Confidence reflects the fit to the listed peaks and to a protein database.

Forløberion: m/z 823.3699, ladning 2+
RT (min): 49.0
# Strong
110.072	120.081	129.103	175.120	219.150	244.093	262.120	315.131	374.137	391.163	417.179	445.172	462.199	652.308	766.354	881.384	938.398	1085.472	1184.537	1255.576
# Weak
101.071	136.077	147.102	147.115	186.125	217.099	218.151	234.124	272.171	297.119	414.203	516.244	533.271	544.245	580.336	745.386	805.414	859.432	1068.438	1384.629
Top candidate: FNEAVFGDNSFNER
Confidence: confident
Mods: none | Chemical formula: C72H100N20O25 | Calculated mass: 1644.7168 Da | Mass error: +5.1 ppm | Protein: Mitochondrial distribution and morphology protein 34 (MDM34, P53083) | Precursor neutral mass: 1644.725 Da | Residues whose order the peaks leave open: F1-N2, S10-E13
Assigned peaks:
- 175.120: y1
- 652.308: y5
- 766.354: y6
- 881.384: y7
- 938.398: y8
- 1085.472: y9
- 1184.537: y10
- 1255.576: y11
- 1384.629: y12
- 262.120: b2
- 391.163: b3
- 462.199: b4
- 1068.438: y9-NH3
- 374.137: b3-NH3
- 445.172: b4-NH3
- 544.245: b5-NH3
- 234.124: a2
- 244.093: int(NE)
- 297.119: int(NEA-H2O)
- 315.131: int(NEA)
- 414.203: int(NEAV)
- 120.081: immonium F

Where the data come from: Taxonomy: Saccharomyces cerevisiae. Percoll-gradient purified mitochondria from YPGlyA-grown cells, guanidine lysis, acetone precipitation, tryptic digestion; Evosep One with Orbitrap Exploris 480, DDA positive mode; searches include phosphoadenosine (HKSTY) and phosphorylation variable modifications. Conditions of this sample: material: mitochondria; genotype: fmp40 deletion; method: Orbitrap Exploris 480, DDA positive mode. The digesting enzyme was trypsin. Peptide fragmentation: HCD.